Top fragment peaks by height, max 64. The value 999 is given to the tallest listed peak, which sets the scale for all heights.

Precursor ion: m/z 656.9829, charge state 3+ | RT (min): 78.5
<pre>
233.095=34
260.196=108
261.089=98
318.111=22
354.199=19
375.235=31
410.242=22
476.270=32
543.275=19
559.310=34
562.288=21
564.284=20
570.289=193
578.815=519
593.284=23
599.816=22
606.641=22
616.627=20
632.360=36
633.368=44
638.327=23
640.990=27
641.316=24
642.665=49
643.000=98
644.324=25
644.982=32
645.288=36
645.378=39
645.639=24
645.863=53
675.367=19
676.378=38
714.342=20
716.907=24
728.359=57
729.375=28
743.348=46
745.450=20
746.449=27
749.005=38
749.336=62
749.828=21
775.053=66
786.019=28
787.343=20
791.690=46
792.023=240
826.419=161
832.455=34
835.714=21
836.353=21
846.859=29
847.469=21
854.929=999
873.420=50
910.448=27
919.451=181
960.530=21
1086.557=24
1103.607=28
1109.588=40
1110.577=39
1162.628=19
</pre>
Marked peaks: 260.196 y2 +LK; 559.310 y5 +SPD; 728.359 y13^2; 826.419 y15^2 +PV; 854.929 y16^2 +G; 570.289 y16^3; 919.451 y17^2 +E; 261.089 b2 +ME; 318.111 b3 +G; 749.336 b14^2; 910.448 y17-H2O^2; 233.095 a2
Best match: MEGPVEEVMTGHLSPDLK (90%)
Modified residues: none; Precursor mass error: -3.2 ppm; Neutral mass: 1967.927 Da; Order not fixed by the main ion series: P4-V5, E6-L13, P15-D16, L17-K18

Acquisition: The digesting enzyme was trypsin. Precursors were fragmented using CID; instrument: LTQ Orbitrap Velos.